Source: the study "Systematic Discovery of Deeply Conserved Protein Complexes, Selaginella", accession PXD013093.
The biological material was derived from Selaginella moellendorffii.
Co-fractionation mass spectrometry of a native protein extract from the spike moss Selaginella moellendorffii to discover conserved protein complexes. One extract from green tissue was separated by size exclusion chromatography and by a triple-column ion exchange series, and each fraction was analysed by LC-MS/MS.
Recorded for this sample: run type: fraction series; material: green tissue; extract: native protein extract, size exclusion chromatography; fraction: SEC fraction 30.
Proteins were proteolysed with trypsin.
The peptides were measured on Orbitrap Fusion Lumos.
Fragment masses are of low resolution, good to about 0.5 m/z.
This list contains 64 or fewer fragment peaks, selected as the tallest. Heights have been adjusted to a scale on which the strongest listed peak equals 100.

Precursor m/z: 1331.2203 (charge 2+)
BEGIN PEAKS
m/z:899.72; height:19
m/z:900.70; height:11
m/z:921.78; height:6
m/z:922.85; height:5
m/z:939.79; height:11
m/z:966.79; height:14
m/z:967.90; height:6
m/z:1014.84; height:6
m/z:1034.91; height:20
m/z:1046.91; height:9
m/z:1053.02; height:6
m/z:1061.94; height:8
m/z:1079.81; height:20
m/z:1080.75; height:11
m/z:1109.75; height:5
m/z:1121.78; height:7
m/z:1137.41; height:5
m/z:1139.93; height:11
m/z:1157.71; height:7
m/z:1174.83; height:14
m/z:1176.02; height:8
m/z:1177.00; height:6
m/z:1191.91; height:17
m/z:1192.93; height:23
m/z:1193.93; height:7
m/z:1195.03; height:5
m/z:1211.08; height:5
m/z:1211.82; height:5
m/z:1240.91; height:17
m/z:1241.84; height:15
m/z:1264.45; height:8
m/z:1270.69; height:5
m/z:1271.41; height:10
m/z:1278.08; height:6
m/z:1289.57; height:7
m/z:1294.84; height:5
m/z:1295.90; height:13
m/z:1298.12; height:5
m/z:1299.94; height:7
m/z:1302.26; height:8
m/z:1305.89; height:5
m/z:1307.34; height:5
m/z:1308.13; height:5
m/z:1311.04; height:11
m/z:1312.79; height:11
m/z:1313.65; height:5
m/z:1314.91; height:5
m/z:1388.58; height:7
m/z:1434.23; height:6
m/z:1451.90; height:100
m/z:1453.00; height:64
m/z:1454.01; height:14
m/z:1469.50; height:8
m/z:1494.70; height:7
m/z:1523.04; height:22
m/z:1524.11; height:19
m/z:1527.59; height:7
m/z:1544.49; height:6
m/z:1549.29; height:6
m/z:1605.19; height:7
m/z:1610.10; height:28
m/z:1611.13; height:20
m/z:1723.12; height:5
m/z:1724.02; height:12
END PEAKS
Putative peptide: TVLLSIQALLSAPNPEDPLDENIAK
Reliability: 90%
Also possible: n/a
Mods: none; Share of listed intensity explained: 55%; Bond coverage: 8 of 24; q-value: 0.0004; Residues whose order the peaks leave open: T1-L3, L4-L9, P13-N14, P15-E16, P18-K25
Ions assigned: y8 = 899.72; y8 isotope = 900.70; b9-H2O = 921.78; b9 = 939.79; y9 = 1014.84; b10-H2O = 1034.91; b10 = 1053.02; b11 = 1139.93; y22²⁺ = 1174.83; b12-H2O = 1192.93; b12 = 1211.08; y11 = 1240.91; y11 isotope = 1241.84; y13 = 1451.90; y13 isotope = 1453.00; y14 = 1523.04; y14 isotope = 1524.11; y15 = 1610.10; y15 isotope = 1611.13; y16 = 1723.12